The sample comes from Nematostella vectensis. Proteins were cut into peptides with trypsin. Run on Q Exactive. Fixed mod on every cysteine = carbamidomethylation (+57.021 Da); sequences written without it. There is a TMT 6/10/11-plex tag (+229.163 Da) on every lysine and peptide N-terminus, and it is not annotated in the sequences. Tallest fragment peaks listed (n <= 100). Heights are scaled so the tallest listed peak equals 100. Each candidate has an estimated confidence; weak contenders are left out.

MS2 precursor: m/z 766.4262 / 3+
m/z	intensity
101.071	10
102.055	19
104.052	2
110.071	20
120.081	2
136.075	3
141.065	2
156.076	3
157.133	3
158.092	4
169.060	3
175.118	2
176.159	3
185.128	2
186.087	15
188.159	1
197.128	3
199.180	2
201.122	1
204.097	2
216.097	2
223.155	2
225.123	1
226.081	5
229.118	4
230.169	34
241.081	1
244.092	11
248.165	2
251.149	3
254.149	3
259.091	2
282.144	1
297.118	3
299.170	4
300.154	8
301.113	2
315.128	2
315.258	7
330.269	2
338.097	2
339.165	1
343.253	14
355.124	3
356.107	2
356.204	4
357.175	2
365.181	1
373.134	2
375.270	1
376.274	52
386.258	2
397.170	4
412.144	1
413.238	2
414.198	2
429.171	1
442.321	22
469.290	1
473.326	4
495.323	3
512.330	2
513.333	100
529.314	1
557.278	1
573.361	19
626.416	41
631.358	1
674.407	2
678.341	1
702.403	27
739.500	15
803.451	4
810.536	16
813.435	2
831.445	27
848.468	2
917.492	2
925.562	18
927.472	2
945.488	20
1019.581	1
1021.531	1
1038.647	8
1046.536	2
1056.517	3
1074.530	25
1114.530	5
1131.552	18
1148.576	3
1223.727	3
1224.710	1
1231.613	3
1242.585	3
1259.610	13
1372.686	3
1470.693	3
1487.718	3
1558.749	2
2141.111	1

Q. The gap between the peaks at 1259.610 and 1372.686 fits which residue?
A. The interval measures 113.076 and matches leucine or isoleucine (L/I), residue mass 113.084.

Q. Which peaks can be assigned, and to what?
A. y(1) +K = 376.274, y(2) +H = 513.333, y(3) +L = 626.416, y(4) +L = 739.500, y(5) +A = 810.536, y(6) +D = 925.562, y(7) +I = 1038.647, y(9) +GQ = 1223.727, b(1) +I = 343.253, b(2) +V = 442.321, b(3) +M = 573.361, b(4) +E = 702.403, b(5) +E = 831.445, b(6) +N = 945.488, b(7) +E = 1074.530, b(8) +G = 1131.552, b(9) +Q = 1259.610, b(10) +I = 1372.686, b(11) +D = 1487.718, b(12) +A = 1558.749, y(2)-H2O = 495.323, b(5)-H2O = 813.435, b(6)-H2O = 927.472, b(7)-H2O = 1056.517, b(8)-NH3 = 1114.530, b(9)-NH3 = 1242.585, b(11)-NH3 = 1470.693, a(1) = 315.258, a(4) = 674.407, a(5) = 803.451, a(6) = 917.492, a(7) = 1046.536, a(9) = 1231.613, internal AL-CO = 157.133, internal GQ-CO = 158.092, internal AL = 185.128, internal GQ = 186.087, internal ID-CO = 201.122, internal EN-CO = 216.097, internal LH-CO = 223.155, internal EN-H2O = 226.081, internal ID = 229.118, internal EE-H2O = 241.081, internal EN = 244.092, internal LH = 251.149, internal EE = 259.091, internal EGQ-H2O = 297.118, internal GQI = 299.170, internal IDA = 300.154, internal NEG = 301.113, internal EGQ = 315.128, internal EEN-H2O = 355.124, internal QID = 357.175, internal EEN = 373.134, internal IDAL = 413.238, internal GQID = 414.198, internal NEGQ = 429.171, immonium Q = 101.071, immonium E = 102.055, immonium M = 104.052, immonium H = 110.071, tag ion = 230.169

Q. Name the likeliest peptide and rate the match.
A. IVMEENEGQIDALLHK
P(correct): 99%
Could also be: none close

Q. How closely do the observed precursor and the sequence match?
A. From the calculated m/z, 766.4240, an error of +2.8 ppm follows.